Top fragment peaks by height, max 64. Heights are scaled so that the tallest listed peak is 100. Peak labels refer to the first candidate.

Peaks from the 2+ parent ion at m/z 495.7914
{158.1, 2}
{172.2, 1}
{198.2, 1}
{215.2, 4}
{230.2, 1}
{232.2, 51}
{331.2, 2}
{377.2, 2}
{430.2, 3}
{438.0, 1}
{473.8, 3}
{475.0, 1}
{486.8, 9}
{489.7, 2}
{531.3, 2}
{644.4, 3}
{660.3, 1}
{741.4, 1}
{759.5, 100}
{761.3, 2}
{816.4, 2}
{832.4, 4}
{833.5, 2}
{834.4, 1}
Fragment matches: 215.2 y2-NH3; 232.2 y2; 331.2 b1; 430.2 b2; 486.8 precursor-H2O++; 531.3 b3; 644.4 b4; 741.4 b5-H2O; 759.5 b5; 816.4 b6
Best candidate: [+229.1629]-TVTLDGR
Estimated confidence: firm
PTMs: a TMT 6/10/11-plex tag on the N-terminus; Formula: C39[13C]4H76N11[15N]O14; Calculated mass: 989.5708 Da; Error: -2.6 ppm; Share of listed intensity explained: 88%; Bond coverage: 6 of 6; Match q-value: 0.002; Termini: one end was not made by the enzyme; Order taken from the database: none

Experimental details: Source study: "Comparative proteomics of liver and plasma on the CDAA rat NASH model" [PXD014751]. The biological material was derived from Rattus norvegicus. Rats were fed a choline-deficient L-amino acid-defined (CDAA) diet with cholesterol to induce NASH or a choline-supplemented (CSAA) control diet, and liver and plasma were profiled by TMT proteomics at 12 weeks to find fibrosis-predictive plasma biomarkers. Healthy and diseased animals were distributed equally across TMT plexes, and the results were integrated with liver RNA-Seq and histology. Experimental condition: strain: Han Wistar (RjHan:WI); time: 12 weeks on diet; diet: CDAA and CSAA animals mixed in one TMT plex. The proteins had been digested by trypsin. Tandem mass spectra were obtained on Orbitrap Fusion Lumos by means of CID fragmentation. MS2 resolution: low (0.5 m/z tolerance).